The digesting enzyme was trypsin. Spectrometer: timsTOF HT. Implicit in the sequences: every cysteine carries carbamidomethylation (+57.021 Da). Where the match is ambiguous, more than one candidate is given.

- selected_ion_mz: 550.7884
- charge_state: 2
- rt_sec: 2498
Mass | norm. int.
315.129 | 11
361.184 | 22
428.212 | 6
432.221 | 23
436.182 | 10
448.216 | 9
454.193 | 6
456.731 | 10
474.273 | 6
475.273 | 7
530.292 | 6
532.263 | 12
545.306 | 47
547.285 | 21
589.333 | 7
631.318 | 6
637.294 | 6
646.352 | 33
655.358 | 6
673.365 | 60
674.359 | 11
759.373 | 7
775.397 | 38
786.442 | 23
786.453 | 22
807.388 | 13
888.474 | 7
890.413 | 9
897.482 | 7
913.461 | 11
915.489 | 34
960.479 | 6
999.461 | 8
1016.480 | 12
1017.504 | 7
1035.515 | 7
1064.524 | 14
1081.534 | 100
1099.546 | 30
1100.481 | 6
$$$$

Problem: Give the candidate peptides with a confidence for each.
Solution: GQELQLAEGR [near certain, 99%]

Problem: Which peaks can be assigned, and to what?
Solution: 673.37 [y6], 545.31 [y5], 915.49 [y8], 786.44 [y7], 432.22 [y4], 361.18 [y3], 315.13 [b3], 897.48 [y8-H2O], 655.36 [y6-H2O], 428.21 [b4]

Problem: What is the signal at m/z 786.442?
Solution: Ion: y7. m/z: 786.442. Corresponds to the last 7 residues (LQLAEGR), charge 1+.

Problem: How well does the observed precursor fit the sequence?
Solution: Compared with the calculated m/z (550.7884), the error amounts to +0.1 ppm.

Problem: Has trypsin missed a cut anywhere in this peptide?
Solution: No.

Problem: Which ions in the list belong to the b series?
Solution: b3 and b4.